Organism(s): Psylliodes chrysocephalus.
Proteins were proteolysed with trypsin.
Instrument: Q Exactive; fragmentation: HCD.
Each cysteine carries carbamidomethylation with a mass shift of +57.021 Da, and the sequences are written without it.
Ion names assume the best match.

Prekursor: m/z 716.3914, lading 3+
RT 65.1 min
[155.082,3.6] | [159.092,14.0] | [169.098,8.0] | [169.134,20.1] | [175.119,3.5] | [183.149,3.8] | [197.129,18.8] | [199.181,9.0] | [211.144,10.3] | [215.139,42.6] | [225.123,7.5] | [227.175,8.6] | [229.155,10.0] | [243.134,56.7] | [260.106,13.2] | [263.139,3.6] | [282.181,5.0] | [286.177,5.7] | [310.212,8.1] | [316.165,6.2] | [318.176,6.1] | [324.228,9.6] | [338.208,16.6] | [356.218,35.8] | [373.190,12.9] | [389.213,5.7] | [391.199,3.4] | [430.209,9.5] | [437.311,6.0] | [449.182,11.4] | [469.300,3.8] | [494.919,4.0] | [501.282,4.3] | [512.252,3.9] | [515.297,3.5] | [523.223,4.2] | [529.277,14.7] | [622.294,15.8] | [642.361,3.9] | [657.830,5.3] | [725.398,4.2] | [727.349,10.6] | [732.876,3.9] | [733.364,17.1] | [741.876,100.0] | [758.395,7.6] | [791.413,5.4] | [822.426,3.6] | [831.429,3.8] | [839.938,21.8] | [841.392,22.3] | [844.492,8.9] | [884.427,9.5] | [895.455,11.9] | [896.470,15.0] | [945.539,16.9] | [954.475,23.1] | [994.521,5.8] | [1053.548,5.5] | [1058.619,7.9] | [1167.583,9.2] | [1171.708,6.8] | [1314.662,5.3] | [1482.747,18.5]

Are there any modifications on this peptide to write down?
No modification to report.

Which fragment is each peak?
318.176 is y3 +GNK, 389.213 is y4 +A, 727.349 is y8, 841.392 is y9 +N, 954.475 is y10 +I, 1053.548 is y11 +V, 1167.583 is y12 +N, 1314.662 is y13 +F, 657.830 is y13^2+, 1482.747 is y15 +PA, 741.876 is y15^2+, 791.413 is y16^2+ +V, 839.938 is y17^2+ +P, 896.470 is y18^2+ +L, 243.134 is b2 +EI, 356.218 is b3 +I, 469.300 is b4 +L, 732.876 is y15-H2O^2+, 733.364 is y15-NH3^2+, 831.429 is y17-NH3^2+, 225.123 is b2-H2O, 338.208 is b3-H2O, 215.139 is a2, 169.098 is internal PA, 169.134 is internal PV-CO, 183.149 is internal LP-CO, 197.129 is internal PV, 199.181 is internal II-CO, 211.144 is internal LP, 227.175 is internal II, 310.212 is internal LPV, 316.165 is internal PAF, 324.228 is internal ILP, 430.209 is internal PAFN, 437.311 is internal IILP, 529.277 is internal PAFNV, 642.361 is internal PAFNVI

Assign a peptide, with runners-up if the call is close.
EIILPVPAFNVINGGSHAGNK, almost certain